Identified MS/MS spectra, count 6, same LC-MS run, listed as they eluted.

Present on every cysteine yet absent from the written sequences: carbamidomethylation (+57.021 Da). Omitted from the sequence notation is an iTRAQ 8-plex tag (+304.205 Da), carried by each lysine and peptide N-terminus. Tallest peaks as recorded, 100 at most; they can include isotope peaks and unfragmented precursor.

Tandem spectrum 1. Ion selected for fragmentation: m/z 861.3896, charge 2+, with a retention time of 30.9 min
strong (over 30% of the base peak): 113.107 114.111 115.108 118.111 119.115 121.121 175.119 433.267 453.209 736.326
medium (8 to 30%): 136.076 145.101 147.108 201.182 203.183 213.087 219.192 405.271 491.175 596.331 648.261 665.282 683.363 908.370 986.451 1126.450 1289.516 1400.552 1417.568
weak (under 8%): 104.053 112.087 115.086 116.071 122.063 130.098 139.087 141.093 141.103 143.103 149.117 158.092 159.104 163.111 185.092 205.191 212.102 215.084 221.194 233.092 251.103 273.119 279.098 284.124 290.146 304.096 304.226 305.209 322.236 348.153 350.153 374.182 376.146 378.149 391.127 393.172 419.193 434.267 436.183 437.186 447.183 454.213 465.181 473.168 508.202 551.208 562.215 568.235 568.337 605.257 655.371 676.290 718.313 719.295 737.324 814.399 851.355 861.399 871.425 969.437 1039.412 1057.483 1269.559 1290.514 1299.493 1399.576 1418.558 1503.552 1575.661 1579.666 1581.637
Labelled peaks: y1 +R = 175.119 | y2 +D = 290.146 | y3 +Y = 453.209 | y4 +D = 568.235 | y5 +P = 665.282 | y6 +A = 736.326 | y7 +D = 851.355 | y8 +G = 908.370 | y9 +M = 1039.412 | y10 +S = 1126.450 | y11 +Y = 1289.516 | b1 +Q = 433.267 | b2 +Y = 596.331 | b3 +S = 683.363 | b4 +M = 814.399 | b5 +G = 871.425 | b6 +D = 986.451 | b7 +A = 1057.483 | b9 +PD = 1269.559 | y1-NH3 = 158.092 | y2-NH3 = 273.119 | y3-NH3 = 436.183 | y4-NH3 = 551.208 | y5-NH3 = 648.261 | y6-H2O = 718.313 | y6-NH3 = 719.295 | b6-NH3 = 969.437 | a1 = 405.271 | a2 = 568.337 | a3 = 655.371 | int PD-CO = 185.092 | int PD = 213.087 | int YS-H2O = 233.092 | int YS = 251.103 | int DY = 279.098 | int DAP = 284.124 | int MGD = 304.096 | int PDY = 376.146 | int SMGD = 391.127 | int APDY = 447.183 | int PDYD = 491.175 | Imm-M = 104.053 | Imm-R-NH3 = 112.087 | Imm-Y = 136.076 | reporter ion = 113.107 | reporter ion = 114.111 | reporter ion = 115.108 | reporter ion = 118.111 | reporter ion = 119.115 | reporter ion = 121.121 | b1 13C = 434.267 | y3-NH3 13C = 437.186 | y3 13C = 454.213 | y6 13C = 737.324 | y11 13C = 1290.514
Putative peptide: QYSMGDAPDYDR [secure]
Precursor mass error: -1.3 ppm
Cleavages seen: 11 of 11
Precursor neutral mass: 1720.765 Da
Residues whose order the peaks leave open: none

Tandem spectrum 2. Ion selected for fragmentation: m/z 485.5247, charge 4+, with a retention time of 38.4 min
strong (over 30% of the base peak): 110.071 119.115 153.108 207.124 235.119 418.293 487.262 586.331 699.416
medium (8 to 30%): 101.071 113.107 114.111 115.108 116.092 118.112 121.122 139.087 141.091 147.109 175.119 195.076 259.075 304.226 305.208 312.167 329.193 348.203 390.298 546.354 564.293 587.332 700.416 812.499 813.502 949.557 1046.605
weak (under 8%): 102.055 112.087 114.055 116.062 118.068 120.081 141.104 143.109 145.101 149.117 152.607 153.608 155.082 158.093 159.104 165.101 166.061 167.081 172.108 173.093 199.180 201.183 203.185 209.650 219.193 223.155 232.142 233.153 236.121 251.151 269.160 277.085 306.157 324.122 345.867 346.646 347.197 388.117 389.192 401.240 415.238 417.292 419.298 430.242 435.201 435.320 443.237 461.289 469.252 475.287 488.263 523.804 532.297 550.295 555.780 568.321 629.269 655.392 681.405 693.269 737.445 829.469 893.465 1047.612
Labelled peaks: y1 +R = 175.119 | y2 +G = 232.142 | y3 +P = 329.193 | y3^2 = 165.101 | y4 +T = 430.242 | y5 +G = 487.262 | y6 +V = 586.331 | y7 +I = 699.416 | y8 +I = 812.499 | y9 +H = 949.557 | y9^2 = 475.287 | y10 +P = 1046.605 | y10^2 = 523.804 | b1 +L = 418.293 | b2 +Q = 546.354 | b5 +M[Oxidation]EA = 893.465 | b7^2 +PH = 564.293 | y1-NH3 = 158.093 | y3-NH3 = 312.167 | y5-H2O = 469.252 | y6-H2O = 568.321 | y7-H2O = 681.405 | b5-CH4SO = 829.469 | b7-NH3^2 = 555.780 | a1 = 390.298 | int PG = 155.082 | int PH-CO = 207.124 | int HI-CO = 223.155 | int PH = 235.119 | int HI = 251.151 | int M[Oxidation]E-H2O = 259.075 | int M[Oxidation]E = 277.085 | int APH = 306.157 | int PHI = 348.203 | int EAPH = 435.201 | int PHII = 461.289 | Imm-Q = 101.071 | Imm-E = 102.055 | Imm-H = 110.071 | Imm-R-NH3 = 112.087 | reporter ion = 113.107 | reporter ion = 114.111 | reporter ion = 115.108 | reporter ion = 118.112 | reporter ion = 119.115 | reporter ion = 121.122 | int PH 13C = 236.121 | b1 13C = 419.298 | y5 13C = 488.263 | y6 13C = 587.332 | y7 13C = 700.416 | y8 13C = 813.502 | y10 13C = 1047.612
Putative peptide: LQM[Oxidation]EAPHIIVGTPGR [secure]
Precursor mass error: +1.7 ppm
Cleavages seen: 12 of 14
Taxon: Capra hircus
Precursor neutral mass: 1938.070 Da
Residues whose order the peaks leave open: M3-A5

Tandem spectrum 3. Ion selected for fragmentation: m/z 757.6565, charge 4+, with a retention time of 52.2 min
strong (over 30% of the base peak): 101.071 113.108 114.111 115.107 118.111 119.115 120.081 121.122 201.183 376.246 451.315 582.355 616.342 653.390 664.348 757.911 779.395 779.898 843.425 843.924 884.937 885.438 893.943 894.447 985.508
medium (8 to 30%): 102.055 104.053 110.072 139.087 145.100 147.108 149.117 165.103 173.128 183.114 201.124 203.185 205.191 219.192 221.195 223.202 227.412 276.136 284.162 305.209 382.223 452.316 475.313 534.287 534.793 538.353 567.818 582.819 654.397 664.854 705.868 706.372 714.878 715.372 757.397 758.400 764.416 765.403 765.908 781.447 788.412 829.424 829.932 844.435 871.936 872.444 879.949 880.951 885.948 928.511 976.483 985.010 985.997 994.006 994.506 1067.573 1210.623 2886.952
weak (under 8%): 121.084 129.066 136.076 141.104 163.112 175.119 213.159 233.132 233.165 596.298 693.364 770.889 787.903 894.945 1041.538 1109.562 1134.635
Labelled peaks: y1 +K = 451.315 | y2 +M = 582.355 | y3 +A = 653.390 | y4 +Q = 781.447 | y5 +F = 928.511 | b1 +A = 376.246 | b2 +V = 475.313 | b7 = 1067.573 | b7^2 = 534.287 | b8^2 +P = 582.819 | b9^2 +Y = 664.348 | b10^2 +T = 714.878 | b11^2 +E = 779.395 | b12^2 +Q = 843.425 | b13^2 +T = 893.943 | b15^2 +IS = 994.006 | y4-NH3 = 764.416 | b10-H2O^2 = 705.868 | b11-NH3^2 = 770.889 | b13-H2O^2 = 884.937 | b15-H2O^2 = 985.010 | b15-NH3^2 = 985.508 | b16-H2O^2 = 1041.538 | int VT-CO = 173.128 | int VT = 201.124 | Imm-Q = 101.071 | Imm-E = 102.055 | Imm-M = 104.053 | Imm-Y = 136.076 | cleaved tag = 305.209 | reporter ion = 113.108 | reporter ion = 114.111 | reporter ion = 115.107 | reporter ion = 118.111 | reporter ion = 119.115 | reporter ion = 121.122 | y1 13C = 452.316 | b7^2 13C = 534.793 | y3 13C = 654.397 | b9^2 13C = 664.854 | b10-H2O^2 13C = 706.372 | b11^2 13C = 779.898 | b12^2 13C = 843.924 | b13-H2O^2 13C = 885.438 | b13-H2O^2 13C2 = 885.948 | b13^2 13C = 894.447 | b13^2 13C2 = 894.945 | b15^2 13C = 994.506
Putative peptide: AVTGYRDPYTEQTISLFQAMK [secure]
Precursor mass error: -0.9 ppm
Cleavages seen: 15 of 20
Precursor neutral mass: 3026.597 Da
Residues whose order the peaks leave open: T3-D7, I14-S15

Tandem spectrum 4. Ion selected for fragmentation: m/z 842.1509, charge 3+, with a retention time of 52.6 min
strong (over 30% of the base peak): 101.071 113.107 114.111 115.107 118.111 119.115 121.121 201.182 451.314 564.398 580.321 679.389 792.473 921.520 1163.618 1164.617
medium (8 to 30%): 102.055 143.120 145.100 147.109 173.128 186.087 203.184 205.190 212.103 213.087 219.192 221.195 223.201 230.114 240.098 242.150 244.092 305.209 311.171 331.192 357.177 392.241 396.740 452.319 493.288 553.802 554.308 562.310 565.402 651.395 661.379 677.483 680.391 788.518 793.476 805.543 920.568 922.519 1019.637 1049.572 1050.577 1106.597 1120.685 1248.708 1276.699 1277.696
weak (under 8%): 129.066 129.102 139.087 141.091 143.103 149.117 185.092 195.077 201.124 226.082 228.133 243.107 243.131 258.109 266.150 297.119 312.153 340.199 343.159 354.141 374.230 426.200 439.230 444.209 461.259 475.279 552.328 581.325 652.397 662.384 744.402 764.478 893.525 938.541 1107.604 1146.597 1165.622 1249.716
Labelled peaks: y1 +K = 451.314 | y2 +I = 564.398 | y3 +L = 677.483 | y4 +Q = 805.543 | y5 +D = 920.568 | y6 +V = 1019.637 | y7 +T = 1120.685 | b1 +S = 392.241 | b2 +T = 493.288 | b3 +S = 580.321 | b4 +V = 679.389 | b5 +I = 792.473 | b6 +E = 921.520 | b7 +Q = 1049.572 | b8 +G = 1106.597 | b9 +G = 1163.618 | b10 +I = 1276.699 | y4-NH3 = 788.518 | b2-H2O = 475.279 | b3-H2O = 562.310 | b4-H2O = 661.379 | b9-NH3 = 1146.597 | a3 = 552.328 | a4 = 651.395 | a5 = 764.478 | a6 = 893.525 | a10 = 1248.708 | int TV-CO = 173.128 | int QG = 186.087 | int TV = 201.124 | int QT-H2O = 212.103 | int GGI = 228.133 | int QT = 230.114 | int EQ-H2O = 240.098 | int IQ = 242.150 | int QGG = 243.107 | int IE = 243.131 | int DQ = 244.092 | int EQ = 258.109 | int VDQ = 343.159 | int DQL = 357.177 | int QTVD = 444.209 | Imm-Q = 101.071 | Imm-E = 102.055 | cleaved tag = 305.209 | reporter ion = 113.107 | reporter ion = 114.111 | reporter ion = 115.107 | reporter ion = 118.111 | reporter ion = 119.115 | reporter ion = 121.121 | y1 13C = 452.319 | y2 13C = 565.402 | b3 13C = 581.325 | a4 13C = 652.397 | b4-H2O 13C = 662.384 | b4 13C = 680.391 | b5 13C = 793.476 | b6 13C = 922.519 | b7 13C = 1050.577 | b8 13C = 1107.604 | b9 13C = 1164.617 | b9 13C2 = 1165.622 | a10 13C = 1249.716 | b10 13C = 1277.696
Putative peptide: STSVIEQGGIQTVDQLIK [secure]
Precursor mass error: -2.4 ppm
Cleavages seen: 17 of 17
Precursor neutral mass: 2523.431 Da
Residues whose order the peaks leave open: none

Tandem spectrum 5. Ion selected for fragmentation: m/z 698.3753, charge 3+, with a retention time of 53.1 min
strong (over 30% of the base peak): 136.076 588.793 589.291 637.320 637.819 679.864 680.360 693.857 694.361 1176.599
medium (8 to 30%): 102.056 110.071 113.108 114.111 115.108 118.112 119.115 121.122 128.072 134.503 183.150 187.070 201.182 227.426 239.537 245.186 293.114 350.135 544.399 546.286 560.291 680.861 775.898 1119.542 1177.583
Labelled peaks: y2 +IL = 245.186 | b7 = 1119.542 | b7^2 = 560.291 | b8 +G = 1176.599 | b8^2 = 588.793 | b9^2 +P = 637.320 | b10^2 +I = 693.857 | int EG = 187.070 | int YE = 293.114 | int YEG = 350.135 | Imm-E = 102.056 | Imm-Y = 136.076 | reporter ion = 113.108 | reporter ion = 114.111 | reporter ion = 115.108 | reporter ion = 118.112 | reporter ion = 119.115 | reporter ion = 121.122 | b8^2 13C = 589.291 | b9^2 13C = 637.819 | b10^2 13C = 694.361
Putative peptide: RESPESEGPIYEGLIL [probable]
Precursor mass error: +2.2 ppm
Cleavages seen: 5 of 15
Precursor neutral mass: 2092.104 Da
Residues whose order the peaks leave open: R1-E7, Y11-L14

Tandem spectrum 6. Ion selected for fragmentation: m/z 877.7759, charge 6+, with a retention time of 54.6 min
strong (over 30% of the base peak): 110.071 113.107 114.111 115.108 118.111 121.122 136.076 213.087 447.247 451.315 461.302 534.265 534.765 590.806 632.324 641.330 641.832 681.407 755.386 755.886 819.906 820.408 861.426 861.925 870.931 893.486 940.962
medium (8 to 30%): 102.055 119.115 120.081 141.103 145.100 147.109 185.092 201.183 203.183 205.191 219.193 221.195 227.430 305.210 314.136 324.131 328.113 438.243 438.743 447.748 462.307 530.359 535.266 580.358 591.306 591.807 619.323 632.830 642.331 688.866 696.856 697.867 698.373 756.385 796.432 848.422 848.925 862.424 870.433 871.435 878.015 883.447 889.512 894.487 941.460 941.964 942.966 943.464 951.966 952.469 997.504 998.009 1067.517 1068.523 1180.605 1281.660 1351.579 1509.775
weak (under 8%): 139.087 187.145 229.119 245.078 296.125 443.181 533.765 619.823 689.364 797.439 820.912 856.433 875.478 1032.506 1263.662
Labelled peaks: y1 +K = 451.315 | y2 +E = 580.358 | y3 +T = 681.407 | y4 +D = 796.432 | y5 +P = 893.486 | y5^2 = 447.247 | b6 = 1067.517 | b6^2 = 534.265 | b7 +L = 1180.605 | b7^2 = 590.806 | b8 +T = 1281.660 | b8^2 = 641.330 | b9^2 +L = 697.867 | b10 +D = 1509.775 | b10^2 = 755.386 | b11^2 +E = 819.906 | b12^2 +T = 870.433 | b13^2 +Y = 951.966 | y5-H2O = 875.478 | y5-H2O^2 = 438.243 | b8-H2O^2 = 632.324 | b9-H2O^2 = 688.866 | b12-H2O^2 = 861.426 | b13-H2O^2 = 942.966 | int PD-CO = 185.092 | int PD = 213.087 | int DL = 229.119 | int DE = 245.078 | int PDT-H2O = 296.125 | int PDT = 314.136 | int HAD = 324.131 | int PK = 530.359 | Imm-E = 102.055 | Imm-H = 110.071 | Imm-Y = 136.076 | cleaved tag = 305.210 | reporter ion = 113.107 | reporter ion = 114.111 | reporter ion = 115.108 | reporter ion = 118.111 | reporter ion = 119.115 | reporter ion = 121.122 | y5-H2O^2 13C = 438.743 | y5^2 13C = 447.748 | b6^2 13C = 534.765 | b6^2 13C2 = 535.266 | b7^2 13C = 591.306 | b7^2 13C2 = 591.807 | b8-H2O^2 13C = 632.830 | b8^2 13C = 641.832 | b8^2 13C2 = 642.331 | b9-H2O^2 13C = 689.364 | b9^2 13C = 698.373 | b10^2 13C = 755.886 | b10^2 13C2 = 756.385 | y4 13C = 797.439 | b11^2 13C = 820.408 | b11^2 13C2 = 820.912 | b12-H2O^2 13C = 861.925 | b12-H2O^2 13C2 = 862.424 | b12^2 13C = 870.931 | b12^2 13C2 = 871.435 | y5 13C = 894.487 | b13-H2O^2 13C = 943.464 | b13^2 13C = 952.469 | b6 13C = 1068.523
Putative peptide: RPCFSDLTLDETYVPKPFDGESFTFHADICTLPDTEK [probable]
Precursor mass error: -0.5 ppm
Cleavages seen: 13 of 36
Precursor neutral mass: 5260.612 Da
Residues whose order the peaks leave open: R1-D6, V14-L32

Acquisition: Sample: Capra hircus. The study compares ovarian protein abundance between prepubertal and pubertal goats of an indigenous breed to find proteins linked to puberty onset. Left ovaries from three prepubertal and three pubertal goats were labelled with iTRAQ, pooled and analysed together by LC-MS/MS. Recorded for this sample: strain: Anhui white goat; material: ovary; itraq mix: prepubertal and pubertal ovaries. Proteins were cut into peptides with trypsin. Note that the instrument was Q Exactive HF.